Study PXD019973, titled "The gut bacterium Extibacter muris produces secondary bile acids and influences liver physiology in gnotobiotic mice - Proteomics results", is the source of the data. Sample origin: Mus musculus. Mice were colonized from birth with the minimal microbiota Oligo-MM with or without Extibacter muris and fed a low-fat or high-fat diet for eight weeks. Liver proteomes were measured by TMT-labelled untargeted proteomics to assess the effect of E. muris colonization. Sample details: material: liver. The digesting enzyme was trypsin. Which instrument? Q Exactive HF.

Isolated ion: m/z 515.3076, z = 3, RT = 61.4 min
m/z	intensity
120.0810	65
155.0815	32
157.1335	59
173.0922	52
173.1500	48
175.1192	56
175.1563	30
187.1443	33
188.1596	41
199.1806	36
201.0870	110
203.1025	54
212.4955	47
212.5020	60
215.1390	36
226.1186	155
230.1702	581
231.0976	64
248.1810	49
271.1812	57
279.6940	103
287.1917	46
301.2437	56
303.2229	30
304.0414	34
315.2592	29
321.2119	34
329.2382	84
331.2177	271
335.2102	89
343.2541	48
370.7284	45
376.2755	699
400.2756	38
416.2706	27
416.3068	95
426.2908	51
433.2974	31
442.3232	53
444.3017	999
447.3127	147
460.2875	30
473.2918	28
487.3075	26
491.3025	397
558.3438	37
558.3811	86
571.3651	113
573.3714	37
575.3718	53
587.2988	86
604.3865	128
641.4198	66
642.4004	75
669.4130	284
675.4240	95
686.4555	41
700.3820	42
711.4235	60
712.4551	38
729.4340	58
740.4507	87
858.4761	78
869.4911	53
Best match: (+229.16)-TLPQAEALDK(+229.16) [99%]
Modifications: a TMT 6/10/11-plex tag on the N-terminus and a TMT 6/10/11-plex tag on K10
Elemental formula: C63[13C]8H120N14[15N]2O21
Calculated mass: 1542.9023 Da
Precursor mass error: -0.9 ppm
Explained intensity: 64%
Backbone bonds with an ion: 8 of 9
From protein: GTP:AMP phosphotransferase AK3, mitochondrial (Ak3, Q9WTP7)
Residues: 95-104
Taxon: Mus musculus
Fragment ions: 173.0922 = int. AE-CO, 201.0870 = int. AE, 226.1186 = int. PQ, 230.1702 = tag ion, 303.2229 = a1, 331.2177 = b1, 376.2755 = y1, 416.3068 = a2, 426.2908 = b2-H2O, 444.3017 = b2, 473.2918 = y2-H2O, 491.3025 = y2, 604.3865 = y3, 641.4198 = a4, 669.4130 = b4, 675.4240 = y4, 712.4551 = a5, 740.4507 = b5, 858.4761 = y6-NH3, 869.4911 = b6
Likely also present: (+229.16)-VIEASEIQAK(+229.16), charge 3, m/z 515.98; its peaks: 442.3232 = b2, 447.3127 = y2, 571.3651 = b3, 575.3718 = y3, 642.4004 = b4, 729.4340 = b5